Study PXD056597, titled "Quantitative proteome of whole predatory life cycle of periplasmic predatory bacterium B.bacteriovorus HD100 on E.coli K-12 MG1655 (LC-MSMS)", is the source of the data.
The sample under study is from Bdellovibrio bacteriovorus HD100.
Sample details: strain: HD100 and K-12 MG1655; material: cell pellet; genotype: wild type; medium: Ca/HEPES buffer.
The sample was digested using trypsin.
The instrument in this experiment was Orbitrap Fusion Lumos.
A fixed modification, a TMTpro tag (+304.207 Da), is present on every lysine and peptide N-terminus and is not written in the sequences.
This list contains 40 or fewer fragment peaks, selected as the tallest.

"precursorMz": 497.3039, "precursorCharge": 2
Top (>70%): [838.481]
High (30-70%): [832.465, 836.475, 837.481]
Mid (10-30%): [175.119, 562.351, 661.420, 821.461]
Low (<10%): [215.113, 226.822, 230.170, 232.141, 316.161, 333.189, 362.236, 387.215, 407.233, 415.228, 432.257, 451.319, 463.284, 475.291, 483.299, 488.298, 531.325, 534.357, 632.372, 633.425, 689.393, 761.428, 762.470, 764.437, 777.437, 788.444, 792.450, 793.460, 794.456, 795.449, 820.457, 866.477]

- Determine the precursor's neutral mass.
  The value is 992.593 Da, the product of (m/z − 1.00728) and 2.

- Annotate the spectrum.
  y1+	175.119
y2+	232.141
y3+	333.189
y4+	432.257
y5+	531.325
y6+	632.372
b1+	362.236
b2+	463.284
b3+	562.351
b4+	661.420
b5+	762.470
y2-NH3+	215.113
y3-NH3+	316.161
y4-NH3+	415.228
a3+	534.357
a4+	633.425
precursor-H2O++	488.298

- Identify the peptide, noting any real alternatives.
  GTVVTGR
Probability correct: 99%
Also possible: -

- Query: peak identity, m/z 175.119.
  The peak at m/z 175.119 is y1+: the last residue (R), charge 1+.

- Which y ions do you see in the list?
  y1, y2, y3, y4, y5 and y6.

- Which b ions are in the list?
  b1, b2, b3, b4 and b5.